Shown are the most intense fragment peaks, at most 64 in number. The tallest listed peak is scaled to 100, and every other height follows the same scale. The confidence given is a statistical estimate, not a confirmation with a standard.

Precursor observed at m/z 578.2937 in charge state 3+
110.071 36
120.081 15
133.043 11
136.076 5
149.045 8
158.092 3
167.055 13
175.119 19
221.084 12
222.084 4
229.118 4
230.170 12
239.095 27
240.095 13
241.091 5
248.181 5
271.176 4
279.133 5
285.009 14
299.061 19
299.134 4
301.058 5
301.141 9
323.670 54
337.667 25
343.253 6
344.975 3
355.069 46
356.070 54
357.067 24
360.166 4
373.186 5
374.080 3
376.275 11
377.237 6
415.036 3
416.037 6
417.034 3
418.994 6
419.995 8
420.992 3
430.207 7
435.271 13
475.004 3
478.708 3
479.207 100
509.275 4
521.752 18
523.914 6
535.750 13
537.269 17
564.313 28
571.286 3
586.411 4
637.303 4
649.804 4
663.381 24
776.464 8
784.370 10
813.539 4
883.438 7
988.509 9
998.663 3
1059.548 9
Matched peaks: y1 = 175.12, y3 = 435.27, y4 = 564.31, y5 = 663.38, y6 = 776.46, y8 = 988.51, y9 = 1059.55, b1 = 377.24, b2 = 537.27, b3 2+ = 337.67, b4 2+ = 373.19, b6 2+ = 479.21, b7 2+ = 535.75, b9 2+ = 649.80, y1-NH3 = 158.09, y2-NH3 = 271.18, a2 = 509.28, int. DL = 229.12, imm(H) = 110.07, imm(F) = 120.08, imm(C(cam)) = 133.04, cleaved tag = 230.17
Peptide call: (tmt)-FC(cam)HAN(-nh3)DLVEFIR - 0.60

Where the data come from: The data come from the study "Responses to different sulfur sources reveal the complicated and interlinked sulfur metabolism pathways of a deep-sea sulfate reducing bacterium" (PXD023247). Species of origin: Oceanidesulfovibrio marinus. Experimental condition: run type: fraction series; strain: CS1; material: cells. Cleavage enzyme: trypsin. Recorded with HCD fragmentation (instrument: Q Exactive Plus).